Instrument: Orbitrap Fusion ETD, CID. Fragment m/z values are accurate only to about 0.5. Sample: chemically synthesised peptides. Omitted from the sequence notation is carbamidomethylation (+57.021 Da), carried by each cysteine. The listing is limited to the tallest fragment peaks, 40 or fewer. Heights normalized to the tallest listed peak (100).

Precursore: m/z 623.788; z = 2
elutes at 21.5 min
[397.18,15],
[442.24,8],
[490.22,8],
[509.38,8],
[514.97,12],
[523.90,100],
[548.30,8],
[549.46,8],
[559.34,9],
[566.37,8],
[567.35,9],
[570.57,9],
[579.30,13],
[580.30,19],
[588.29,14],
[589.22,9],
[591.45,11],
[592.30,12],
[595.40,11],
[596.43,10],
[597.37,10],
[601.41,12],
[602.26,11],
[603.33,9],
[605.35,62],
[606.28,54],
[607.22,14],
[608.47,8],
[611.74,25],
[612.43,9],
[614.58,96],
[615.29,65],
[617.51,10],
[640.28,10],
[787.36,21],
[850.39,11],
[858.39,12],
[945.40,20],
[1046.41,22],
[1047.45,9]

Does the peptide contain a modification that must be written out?
The answer is yes: oxidation on M6.

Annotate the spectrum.
  397.18 y3+
  640.28 y5+
  787.36 y6+
  858.39 y7+
  945.40 y8+
  1046.41 y9+
  523.90 y9++
  580.30 y10++
  850.39 b8+
  442.24 b5-H2O+
  579.30 a6+
  614.58 p-H2O++
  1047.45 y9+ isotope

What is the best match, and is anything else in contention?
#1 SITSAM[Oxidation]NELQH (99%)

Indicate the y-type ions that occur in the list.
y3, y5, y6, y7, y8, y9 and y10.

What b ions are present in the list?
b8.